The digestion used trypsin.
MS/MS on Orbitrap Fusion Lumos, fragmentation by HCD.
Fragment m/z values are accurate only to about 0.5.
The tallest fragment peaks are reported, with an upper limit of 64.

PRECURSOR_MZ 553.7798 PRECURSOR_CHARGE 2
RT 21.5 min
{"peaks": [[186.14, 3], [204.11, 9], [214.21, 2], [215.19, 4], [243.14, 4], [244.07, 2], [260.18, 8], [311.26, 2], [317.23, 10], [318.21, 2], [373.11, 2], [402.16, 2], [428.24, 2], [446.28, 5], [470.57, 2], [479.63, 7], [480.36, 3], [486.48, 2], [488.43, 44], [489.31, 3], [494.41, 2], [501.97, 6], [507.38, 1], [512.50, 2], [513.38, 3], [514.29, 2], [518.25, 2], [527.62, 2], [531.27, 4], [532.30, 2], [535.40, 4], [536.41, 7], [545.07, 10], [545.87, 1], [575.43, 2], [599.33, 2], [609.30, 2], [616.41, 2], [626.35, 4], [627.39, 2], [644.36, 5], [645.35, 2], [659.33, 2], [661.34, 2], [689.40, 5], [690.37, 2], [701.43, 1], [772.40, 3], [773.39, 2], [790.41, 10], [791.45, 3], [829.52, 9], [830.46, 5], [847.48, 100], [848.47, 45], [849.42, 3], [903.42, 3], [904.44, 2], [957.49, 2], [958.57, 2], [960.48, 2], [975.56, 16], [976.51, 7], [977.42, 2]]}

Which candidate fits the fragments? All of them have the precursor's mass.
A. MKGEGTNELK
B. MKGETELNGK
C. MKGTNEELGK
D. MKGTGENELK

C, peptide MKGTNEELGK. Totals of matched b and y ions: 10 for A, 13 for B, 15 for C and 9 for D.

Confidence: 99%
Explained peaks: 847.48 = y8; 848.47 = y8 13C; 488.43 = y9^2+; 975.56 = y9; 317.23 = b3 or y3; 790.41 = y7 or b7; 545.07 = p-H2O^2+; 204.11 = y2; 829.52 = y8-H2O; 260.18 = b2; 976.51 = y9 13C; 689.40 = y6; 644.36 = b6-NH3; 446.28 = y4; 243.14 = b2-NH3; 903.42 = b8; 186.14 = y2-H2O; 575.43 = y5; 960.48 = b9; 690.37 = y6 13C; 645.35 = b6-NH3 13C; 904.44 = b8 13C; 661.34 = b6